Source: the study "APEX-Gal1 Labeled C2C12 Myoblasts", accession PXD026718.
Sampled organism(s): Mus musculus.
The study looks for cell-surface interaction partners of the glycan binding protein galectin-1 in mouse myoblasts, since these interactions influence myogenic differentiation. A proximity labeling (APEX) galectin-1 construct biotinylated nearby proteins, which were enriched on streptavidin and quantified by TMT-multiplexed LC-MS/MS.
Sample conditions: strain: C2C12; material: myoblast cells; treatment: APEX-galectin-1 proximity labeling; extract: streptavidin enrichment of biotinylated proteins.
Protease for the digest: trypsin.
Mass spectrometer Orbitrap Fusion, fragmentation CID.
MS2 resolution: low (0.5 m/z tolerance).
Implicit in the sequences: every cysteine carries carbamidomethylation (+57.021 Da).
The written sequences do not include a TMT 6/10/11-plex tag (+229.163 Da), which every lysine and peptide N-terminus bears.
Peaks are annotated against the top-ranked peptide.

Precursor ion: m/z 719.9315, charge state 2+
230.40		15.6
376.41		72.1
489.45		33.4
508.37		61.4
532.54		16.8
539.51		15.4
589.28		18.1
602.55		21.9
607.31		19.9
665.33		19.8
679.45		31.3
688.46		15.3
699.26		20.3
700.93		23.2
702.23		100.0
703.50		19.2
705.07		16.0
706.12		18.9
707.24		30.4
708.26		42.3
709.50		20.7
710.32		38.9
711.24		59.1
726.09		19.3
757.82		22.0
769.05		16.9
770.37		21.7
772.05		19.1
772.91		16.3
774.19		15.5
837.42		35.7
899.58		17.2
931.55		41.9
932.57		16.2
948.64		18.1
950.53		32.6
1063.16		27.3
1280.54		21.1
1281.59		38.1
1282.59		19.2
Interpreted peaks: {"376.41": "y1", "508.37": "b2", "711.24": "p-H2O^2", "708.26": "b4", "931.55": "y6", "837.42": "b5", "489.45": "y2", "950.53": "b6", "602.55": "y3"}
Match: YDSLEILK - 95%
PTMs: only the fixed ones | Chemical formula: C61[13C]8H113N11[15N]2O19 | Mass error: -0.0 ppm | Explained intensity: 35% | Backbone bonds with an ion: 5 of 7 | Protein match: Ectonucleotide pyrophosphatase/phosphodiesterase family member 1 (Enpp1, P06802) | Residues: 788-795 | Order taken from the database: Y1-D2, S3-L4